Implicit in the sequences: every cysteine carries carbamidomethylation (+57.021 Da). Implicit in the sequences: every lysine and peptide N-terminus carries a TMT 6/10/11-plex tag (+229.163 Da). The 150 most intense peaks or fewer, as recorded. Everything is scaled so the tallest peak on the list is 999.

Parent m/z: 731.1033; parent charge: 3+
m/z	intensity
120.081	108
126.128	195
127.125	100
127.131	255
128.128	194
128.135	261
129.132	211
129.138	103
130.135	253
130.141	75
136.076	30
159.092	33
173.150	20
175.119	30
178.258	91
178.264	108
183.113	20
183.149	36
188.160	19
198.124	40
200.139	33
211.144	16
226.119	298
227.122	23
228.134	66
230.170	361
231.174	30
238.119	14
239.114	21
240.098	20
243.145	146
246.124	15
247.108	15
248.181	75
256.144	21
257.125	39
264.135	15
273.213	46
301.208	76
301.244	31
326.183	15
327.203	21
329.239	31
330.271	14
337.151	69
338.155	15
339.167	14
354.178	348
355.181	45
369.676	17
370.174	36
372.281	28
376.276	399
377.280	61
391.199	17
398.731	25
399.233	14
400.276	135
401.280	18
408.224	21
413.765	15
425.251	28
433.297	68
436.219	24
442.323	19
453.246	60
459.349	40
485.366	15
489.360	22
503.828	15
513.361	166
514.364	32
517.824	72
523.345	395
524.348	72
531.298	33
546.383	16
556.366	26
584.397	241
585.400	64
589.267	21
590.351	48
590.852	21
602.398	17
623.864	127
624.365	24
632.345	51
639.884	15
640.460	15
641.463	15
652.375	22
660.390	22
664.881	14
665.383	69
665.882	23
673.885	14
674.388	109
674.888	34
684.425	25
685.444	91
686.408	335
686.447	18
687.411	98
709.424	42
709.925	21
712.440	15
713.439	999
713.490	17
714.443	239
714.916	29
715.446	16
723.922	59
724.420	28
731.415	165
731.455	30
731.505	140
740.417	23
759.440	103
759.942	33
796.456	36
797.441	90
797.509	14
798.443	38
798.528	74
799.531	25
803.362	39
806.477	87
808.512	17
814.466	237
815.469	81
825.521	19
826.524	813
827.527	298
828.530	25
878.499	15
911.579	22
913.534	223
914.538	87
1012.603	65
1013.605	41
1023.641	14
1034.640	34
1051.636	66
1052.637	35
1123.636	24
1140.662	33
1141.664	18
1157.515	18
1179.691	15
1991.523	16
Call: AVLAELPQQVVQYFK, 99%
Modified residues: only the fixed ones
Formula: C98[13C]8H169N21[15N]2O26
Matched intensity: 75%
Protein's organism: Cricetulus griseus
Annotation: y1 at 376.28; y2 at 523.35; y3 at 686.41; y4 at 814.47; y5 at 913.53; y6 at 1012.60; y7 at 1140.66; b1 at 301.21; b2 at 400.28; b3 at 513.36; b4 at 584.40; b5 at 713.44; b6 at 826.52; b8 at 1051.64; b9 at 1179.69; y4-H2O at 796.46; y4-NH3 at 797.44; y7-NH3 at 1123.64; b6-H2O at 808.51; a1 at 273.21; a2 at 372.28; a3 at 485.37; a5 at 685.44; a6 at 798.53; a8 at 1023.64; LP-CO internal at 183.15; PQ-CO internal at 198.12; QV-CO internal at 200.14; LP internal at 211.14; PQ internal at 226.12; QV internal at 228.13; QQ internal at 257.13; QVV internal at 327.20; PQQ internal at 354.18; VQY internal at 391.20; PQQV internal at 453.25; immonium F at 120.08; immonium Y at 136.08; cleaved tag at 230.17; reporter ion at 126.13; reporter ion at 127.13; reporter ion at 127.13; reporter ion at 128.13; reporter ion at 128.14; reporter ion at 129.13; reporter ion at 129.14; reporter ion at 130.14; reporter ion at 130.14; PQ internal iso1 at 227.12; cleaved tag iso1 at 231.17; PQQ internal iso1 at 355.18; y1 iso1 at 377.28; b2 iso1 at 401.28; b3 iso1 at 514.36; y2 iso1 at 524.35; b4 iso1 at 585.40; a5 iso1 at 686.45; y3 iso1 at 687.41; b5 iso1 at 714.44; b5 iso2 at 715.45; y4-NH3 iso1 at 798.44; a6 iso1 at 799.53; y4 iso1 at 815.47; b6 iso1 at 827.53; b6 iso2 at 828.53; y5 iso1 at 914.54; y6 iso1 at 1013.61; b8 iso1 at 1052.64; y7 iso1 at 1141.66

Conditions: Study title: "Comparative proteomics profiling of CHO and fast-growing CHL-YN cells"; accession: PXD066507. Biological source: Cricetulus griseus. The sample: tmt channels: CHO-K1-IgG cells, CHL-YN-IgG cells, lung tissue (triplicates); fraction: 24. The peptides result from digestion with trypsin. Mass spectrometer: Orbitrap Fusion Lumos. Fragmentation method: HCD.